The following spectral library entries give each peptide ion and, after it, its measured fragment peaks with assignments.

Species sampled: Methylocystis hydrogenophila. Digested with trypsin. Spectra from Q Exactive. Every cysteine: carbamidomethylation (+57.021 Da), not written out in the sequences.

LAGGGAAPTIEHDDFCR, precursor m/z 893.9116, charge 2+
157.134 | 4 a2
175.119 | 7 y1
185.128 | 5 b2
199.108 | 2 int(PT)
215.114 | 3
243.109 | 8 int(AGGG)
269.124 | 6
286.151 | 8
304.161 | 10
314.146 | 18
328.198 | 4 a5
335.149 | 2 y2
340.162 | 6
356.193 | 4 b5
357.188 | 6
367.172 | 4
382.208 | 13
385.183 | 22
399.235 | 13 a6
409.220 | 3 b6-H2O
427.230 | 16 b6
441.236 | 3 int(PTIE)
453.246 | 10
470.273 | 13 a7
480.257 | 7 b7-H2O
482.217 | 14 y3
498.267 | 12 b7
536.283 | 4
597.244 | 12 y4
635.354 | 8
636.280 | 3 y10-H2O++
645.282 | 33 y10++
670.355 | 6
680.802 | 18 y11++
712.270 | 8 y5
716.320 | 4 y12++
741.385 | 3
744.827 | 3 y13++
748.437 | 5
772.309 | 3
773.333 | 3
801.852 | 14 y15++
812.432 | 6
820.843 | 7
837.370 | 8 y16++
849.329 | 18 y6
873.355 | 3
884.905 | 4 precursor-H2O++
885.383 | 6
978.373 | 18 y7
1020.418 | 4
1091.456 | 11 y8
1192.508 | 7 y9
1227.578 | 6
1228.550 | 4
1259.568 | 13
1271.546 | 5 y10-H2O
1272.545 | 5 y10-H2O M+1
1289.559 | 100 y10
1360.596 | 17 y11
1431.626 | 4 y12
1484.594 | 3
1488.643 | 3 y13
1602.695 | 5 y15
Estimated confidence: 0.99

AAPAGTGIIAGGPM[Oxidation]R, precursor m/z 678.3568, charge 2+
110.072 | 7
115.087 | 10 a2
120.081 | 9
129.102 | 11
136.076 | 8
141.102 | 18 int(AP-CO)
143.082 | 7 b2
147.113 | 7
169.097 | 26 int(AP)
169.134 | 7
175.119 | 18 y1
187.071 | 14
226.119 | 15 int(PAG)
240.134 | 22 b3
245.077 | 11
268.129 | 6
272.124 | 7
294.182 | 11
309.155 | 9
311.171 | 6 b4
327.166 | 14 int(PAGT)
366.178 | 7
383.155 | 12
384.189 | 6 int(PAGTG)
393.191 | 10
407.267 | 6
469.260 | 10
476.227 | 6 y4
479.262 | 6
492.261 | 6
497.272 | 20 int(PAGTGI)
512.201 | 7
529.310 | 7
533.250 | 27 y5
540.292 | 13 y6-CH4SO
566.319 | 11
575.323 | 29 y13-CH4SO++
593.305 | 16
598.316 | 31 y13-H2O++
600.347 | 15
604.288 | 35 y6
607.322 | 100 y13++
610.359 | 8
634.319 | 8
653.374 | 19 y7-CH4SO
664.346 | 25
717.371 | 44 y7
763.412 | 14
823.478 | 15 y9-CH4SO
827.407 | 22
830.453 | 10 y8
887.477 | 26 y9
892.450 | 7
924.525 | 6 y10-CH4SO
956.446 | 9
981.548 | 15 y11-CH4SO
988.524 | 12 y10
1007.482 | 14
1045.546 | 29 y11
1052.587 | 7 y12-CH4SO
1071.477 | 18
1090.558 | 6
1116.583 | 15 y12
1213.643 | 5 y13
Estimated confidence: 0.99

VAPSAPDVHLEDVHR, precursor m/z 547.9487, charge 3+
129.102 | 4
136.076 | 8
141.102 | 5 int(AP-CO)
143.118 | 36 a2
157.097 | 16 int(PS-CO)
159.076 | 4 int(SA)
167.081 | 15 int(PS-H2O)
169.097 | 5 int(AP)
171.113 | 20 b2
175.119 | 27 y1
185.092 | 18 int(PS)
187.071 | 4
195.088 | 8
211.119 | 5
213.087 | 10 int(PD)
237.134 | 7 int(VH)
238.118 | 21 int(APS-H2O)
239.114 | 28
256.129 | 16 int(APS)
284.124 | 6 int(APD)
284.643 | 4
300.156 | 4
312.155 | 4 int(PDV)
312.181 | 4 y2
316.151 | 4
352.672 | 14
411.247 | 19 y3
449.214 | 6 int(PDVH)
453.233 | 26 y7++
468.209 | 18 int(PSAPD)
473.236 | 4
485.245 | 5
491.248 | 74 y13+++
502.767 | 53 y8++
504.286 | 5
506.744 | 4
515.749 | 6
526.275 | 9 y4
539.804 | 40
560.279 | 5 y9++
562.300 | 4 int(PDVHL)
567.279 | 7 int(PSAPDV)
599.802 | 4 y10-H2O++
600.303 | 5 y10-H2O++ M+1
608.807 | 100 y10++
618.320 | 13
644.326 | 48 y11++
655.316 | 25 y5
678.838 | 6 y12-H2O++
687.841 | 62 y12++
692.836 | 8
701.359 | 6
704.338 | 4
727.362 | 4 y13-H2O++
736.368 | 38 y13++
768.399 | 42 y6
781.385 | 13
858.504 | 56
894.477 | 5
905.459 | 26 y7
959.544 | 5
969.540 | 5
1004.521 | 8 y8
1216.607 | 12 y10
Estimated confidence: 0.99